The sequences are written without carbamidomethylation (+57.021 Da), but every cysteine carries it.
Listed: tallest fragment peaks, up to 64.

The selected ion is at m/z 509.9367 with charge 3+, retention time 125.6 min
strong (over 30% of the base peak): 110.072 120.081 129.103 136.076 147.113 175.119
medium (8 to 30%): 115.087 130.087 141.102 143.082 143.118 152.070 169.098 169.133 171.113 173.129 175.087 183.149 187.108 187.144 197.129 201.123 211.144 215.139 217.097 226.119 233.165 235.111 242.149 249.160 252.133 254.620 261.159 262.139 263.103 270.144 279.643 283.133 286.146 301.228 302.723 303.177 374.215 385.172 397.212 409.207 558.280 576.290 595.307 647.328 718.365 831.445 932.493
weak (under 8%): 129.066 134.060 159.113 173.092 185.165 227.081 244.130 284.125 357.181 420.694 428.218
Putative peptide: AAVADPATLAAW[Oxidation]AQR (prob. 0.90)
Molecular formula: C67H106N20O21; Calculated mass: 1526.7841 Da; Precursor error: +2.7 ppm; Intensity explained: 26%; Backbone bonds with an ion: 11 of 14; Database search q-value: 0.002; Protein: Myosin-11 (nmy-1, Q20641); Residues: 12-26; Protein's organism: Caenorhabditis elegans; Observed mass: 1526.788 Da; Residues the ladder does not order: A4-D5, P6-A7
Assigned peaks:
  175.119 y1+
  647.328 y5+
  718.365 y6+
  115.087 a2+
  143.082 b2+
  242.149 b3+
  374.215 y3+
  252.133 PAT-H2O internal
  270.144 PAT internal
  576.290 y4+
  303.177 y2+
  831.445 y7+
  558.280 y4-H2O+
  932.493 y8+
  385.172 DPAT internal
  284.125 ADP internal
  428.218 b5+

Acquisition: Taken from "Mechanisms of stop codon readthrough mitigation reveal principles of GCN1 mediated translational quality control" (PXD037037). Organisms in this study: Caenorhabditis elegans and Homo sapiens. Proteins were proteolysed with trypsin. Fragmentation was carried out by HCD, with Q Exactive HF as the instrument.